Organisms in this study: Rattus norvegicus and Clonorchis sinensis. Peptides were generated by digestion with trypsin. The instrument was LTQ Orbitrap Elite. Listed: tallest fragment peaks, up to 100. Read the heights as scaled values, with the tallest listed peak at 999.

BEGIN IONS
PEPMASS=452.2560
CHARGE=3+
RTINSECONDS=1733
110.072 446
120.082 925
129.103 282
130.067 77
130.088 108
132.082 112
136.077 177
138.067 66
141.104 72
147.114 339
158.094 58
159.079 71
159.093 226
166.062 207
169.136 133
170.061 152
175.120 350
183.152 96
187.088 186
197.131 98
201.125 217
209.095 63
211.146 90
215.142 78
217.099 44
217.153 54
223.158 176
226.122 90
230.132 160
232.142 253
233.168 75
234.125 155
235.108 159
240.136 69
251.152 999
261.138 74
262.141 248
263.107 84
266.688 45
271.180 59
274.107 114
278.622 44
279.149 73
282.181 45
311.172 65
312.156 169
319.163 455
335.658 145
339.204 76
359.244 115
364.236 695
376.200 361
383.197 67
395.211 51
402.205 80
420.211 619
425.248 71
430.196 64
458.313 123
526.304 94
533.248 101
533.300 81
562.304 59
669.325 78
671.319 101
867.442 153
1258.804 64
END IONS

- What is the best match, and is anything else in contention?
  IHLPVDFITGDK [99%]

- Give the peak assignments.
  {"110.072": "imm H", "120.082": "imm F", "129.103": "y1-H2O", "130.088": "y1-NH3", "147.114": "y1", "159.079": "int(TG)", "169.136": "int(PV-CO)", "183.152": "int(LP-CO)", "197.131": "int(PV)", "211.146": "int(LP)", "215.142": "int(IT)", "223.158": "a2", "235.108": "int(DF-CO)", "251.152": "b2", "262.141": "y2", "263.107": "int(DF)", "274.107": "int(TGD)", "312.156": "int(PVD)", "319.163": "y3", "364.236": "b3", "402.205": "y4-H2O", "420.211": "y4", "533.300": "y5"}

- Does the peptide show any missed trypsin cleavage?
  None.